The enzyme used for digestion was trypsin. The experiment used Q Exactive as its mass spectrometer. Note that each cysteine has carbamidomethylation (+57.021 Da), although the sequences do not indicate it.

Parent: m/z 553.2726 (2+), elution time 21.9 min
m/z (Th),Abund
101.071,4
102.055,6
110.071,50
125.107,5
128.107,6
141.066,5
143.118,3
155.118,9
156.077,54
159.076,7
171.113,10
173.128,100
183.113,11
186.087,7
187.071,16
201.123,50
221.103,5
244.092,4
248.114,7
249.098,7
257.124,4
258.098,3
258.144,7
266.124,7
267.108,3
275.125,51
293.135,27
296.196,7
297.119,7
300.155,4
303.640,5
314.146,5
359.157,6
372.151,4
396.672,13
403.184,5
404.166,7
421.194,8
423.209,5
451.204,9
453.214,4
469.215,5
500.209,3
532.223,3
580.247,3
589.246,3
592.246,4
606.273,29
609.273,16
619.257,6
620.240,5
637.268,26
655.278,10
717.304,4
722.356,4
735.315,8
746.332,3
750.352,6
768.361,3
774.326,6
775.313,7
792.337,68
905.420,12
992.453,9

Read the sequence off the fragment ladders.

A neutral mass of 1104.531 Da follows from the precursor at m/z 553.2726 with charge 2+.

y ladder from the C-terminus, baseline water + proton = 19.018:
y1 156.077: +137.059 = H
y2 293.135: +137.058 = H
y3 421.194: +128.059 = Q
y5 606.273: +185.079 = a gap, perhaps A + N, or G + Q
y6 735.315: +129.042 = E
y7 792.337: +57.022 = G
y8 905.420: +113.083 = L/I
y9 992.453: +87.033 = S
From the last y ion to the intact peptide (MH+): 113.08 = L/I

Together the steps give LSLGE<185.079>QHH, with each open stretch written as its mass. L = Leu or Ile.

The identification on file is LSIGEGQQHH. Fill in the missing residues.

185.079: GQ, 185.080 by calculation
Its calculated mass is 1104.531 Da, and the precursor gives 1104.531.

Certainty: 99%
Matched peaks:
173.13	a2+
792.34	y7+
156.08	y1+
275.13	y2-H2O+
110.07	H immonium
201.12	b2+
606.27	y5+
293.14	y2+
187.07	GE internal
396.67	y7++
905.42	y8+
183.11	b2-H2O+
171.11	IG internal
992.45	y9+
451.20	GQQH internal
735.32	y6+
421.19	y3+
159.08	GE-CO internal
186.09	GQ internal
404.17	y3-NH3+
296.20	b3-H2O+
258.14	SIG internal
266.12	QH internal
775.31	y7-NH3+
774.33	y7-H2O+
102.06	E immonium
359.16	y6-H2O++
303.64	y5++
403.18	y3-H2O+
314.15	GQQ internal
717.30	y6-H2O+
453.21	y8++
372.15	GEGQ internal
300.16	IGE internal
244.09	GEG internal
257.12	QQ internal
101.07	Q immonium
532.22	y4-NH3+
143.12	IG-CO internal
589.25	y5-NH3+